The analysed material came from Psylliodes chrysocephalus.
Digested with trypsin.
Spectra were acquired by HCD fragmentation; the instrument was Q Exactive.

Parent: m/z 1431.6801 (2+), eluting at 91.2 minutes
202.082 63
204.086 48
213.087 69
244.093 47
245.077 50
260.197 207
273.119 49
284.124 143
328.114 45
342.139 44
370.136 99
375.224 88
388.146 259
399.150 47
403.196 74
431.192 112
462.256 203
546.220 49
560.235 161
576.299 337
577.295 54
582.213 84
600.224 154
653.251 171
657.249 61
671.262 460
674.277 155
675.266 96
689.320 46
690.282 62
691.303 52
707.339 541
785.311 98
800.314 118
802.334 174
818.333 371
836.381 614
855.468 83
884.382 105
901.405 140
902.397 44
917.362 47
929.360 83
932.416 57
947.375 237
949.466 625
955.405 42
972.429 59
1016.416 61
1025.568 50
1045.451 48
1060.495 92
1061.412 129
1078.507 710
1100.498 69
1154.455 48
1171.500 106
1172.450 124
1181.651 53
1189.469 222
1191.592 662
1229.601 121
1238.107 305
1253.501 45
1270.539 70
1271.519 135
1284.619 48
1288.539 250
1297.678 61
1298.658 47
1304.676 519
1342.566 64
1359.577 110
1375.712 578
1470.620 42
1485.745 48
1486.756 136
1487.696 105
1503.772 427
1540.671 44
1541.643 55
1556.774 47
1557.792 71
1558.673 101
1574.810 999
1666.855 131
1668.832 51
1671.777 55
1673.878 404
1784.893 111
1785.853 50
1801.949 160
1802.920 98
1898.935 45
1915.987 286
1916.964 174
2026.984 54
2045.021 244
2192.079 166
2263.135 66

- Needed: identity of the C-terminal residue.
  It is lysine (K).

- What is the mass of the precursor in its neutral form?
  The neutral mass is 2861.346 Da, from (m/z − 1.00728) × 2.

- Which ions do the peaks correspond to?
  y14: 1574.810
y9: 1078.507
y10: 1191.592
y8: 949.466
y7: 836.381
y12: 1375.712
y6: 707.339
y11: 1304.676
b8: 671.262
y13: 1503.772
y15: 1673.878
b9: 818.333
y5: 576.299
y22++: 1238.107
y17: 1915.987
b5: 388.146
b13: 1288.539
y18: 2045.021
b10: 947.375
b12: 1189.469
y2: 260.197
y4: 462.256
b8-H2O: 653.251
y19: 2192.079
internal PDAFE: 560.235
y16: 1801.949
internal PDAFEN: 674.277
b7: 600.224
internal ADP: 284.124
y13-NH3: 1486.756
b13-NH3: 1271.519
b11: 1061.412
b12-NH3: 1172.450
y22-NH3++: 1229.601
b9-H2O: 800.314
internal PDAF: 431.192
b14: 1359.577
b16: 1558.673
b5-H2O: 370.136
y9-H2O: 1060.495
y3: 375.224
b7-H2O: 582.213
b10-H2O: 929.360
y14-NH3: 1557.792
b13-H2O: 1270.539
internal DP: 213.087
y20: 2263.135
b14-NH3: 1342.566
b3: 202.082
b16-NH3: 1541.643
b20: 2026.984
b4: 273.119
internal ADPD: 399.150
internal EN: 244.093
y17-NH3: 1898.935
internal DPD: 328.114
b16-H2O: 1540.671
b15-NH3: 1470.620

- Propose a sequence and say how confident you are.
  SGGADPDAFENQVAQALLELEMNSDLK
Certainty: 0.99
Also possible: none found